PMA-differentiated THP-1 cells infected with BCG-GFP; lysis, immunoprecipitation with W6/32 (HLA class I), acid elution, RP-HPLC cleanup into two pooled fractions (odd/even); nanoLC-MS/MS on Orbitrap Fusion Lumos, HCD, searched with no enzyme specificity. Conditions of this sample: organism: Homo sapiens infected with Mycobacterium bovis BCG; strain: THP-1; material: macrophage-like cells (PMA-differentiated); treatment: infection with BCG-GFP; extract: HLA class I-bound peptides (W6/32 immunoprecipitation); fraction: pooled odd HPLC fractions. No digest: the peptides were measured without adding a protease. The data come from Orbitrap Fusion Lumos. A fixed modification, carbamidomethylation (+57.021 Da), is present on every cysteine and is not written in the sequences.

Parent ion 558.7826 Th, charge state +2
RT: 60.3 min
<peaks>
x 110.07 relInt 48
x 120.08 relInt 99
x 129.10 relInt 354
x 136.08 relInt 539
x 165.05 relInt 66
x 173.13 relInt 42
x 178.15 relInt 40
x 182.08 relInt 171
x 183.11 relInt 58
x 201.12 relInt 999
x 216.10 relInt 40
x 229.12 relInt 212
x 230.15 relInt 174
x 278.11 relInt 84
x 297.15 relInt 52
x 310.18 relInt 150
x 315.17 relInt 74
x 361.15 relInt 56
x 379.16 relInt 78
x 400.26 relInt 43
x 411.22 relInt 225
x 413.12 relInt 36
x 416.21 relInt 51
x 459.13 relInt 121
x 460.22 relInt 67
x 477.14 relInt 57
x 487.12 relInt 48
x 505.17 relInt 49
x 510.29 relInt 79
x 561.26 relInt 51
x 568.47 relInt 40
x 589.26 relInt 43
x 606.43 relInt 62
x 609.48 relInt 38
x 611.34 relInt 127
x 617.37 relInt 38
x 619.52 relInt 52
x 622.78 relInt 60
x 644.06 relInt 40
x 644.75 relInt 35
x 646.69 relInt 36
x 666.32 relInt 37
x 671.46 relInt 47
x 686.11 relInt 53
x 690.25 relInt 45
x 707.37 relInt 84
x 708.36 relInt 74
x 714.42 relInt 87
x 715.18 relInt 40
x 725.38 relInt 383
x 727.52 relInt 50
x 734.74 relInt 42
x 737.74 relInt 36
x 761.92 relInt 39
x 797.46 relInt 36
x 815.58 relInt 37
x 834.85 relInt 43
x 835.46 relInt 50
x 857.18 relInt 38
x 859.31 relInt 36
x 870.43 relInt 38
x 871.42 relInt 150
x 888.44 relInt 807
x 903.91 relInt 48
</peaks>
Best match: DLYNTVTKY, secure
PTMs: none
Backbone bonds with an ion: 7 of 8
Peaks accounted for: 182.08 (y1), 310.18 (y2), 411.22 (y3), 510.29 (y4), 611.34 (y5), 725.38 (y6), 888.44 (y7), 229.12 (b2), 707.37 (y6-H2O), 708.36 (y6-NH3), 870.43 (y7-H2O), 871.42 (y7-NH3), 589.26 (b5-H2O), 201.12 (a2), 216.10 (internal-NT), 230.15 (internal-TK), 278.11 (internal-YN), 297.15 (internal-NTV-H2O), 315.17 (internal-NTV), 361.15 (internal-YNT-H2O), 379.16 (internal-YNT), 416.21 (internal-NTVT), 136.08 (imm(Y))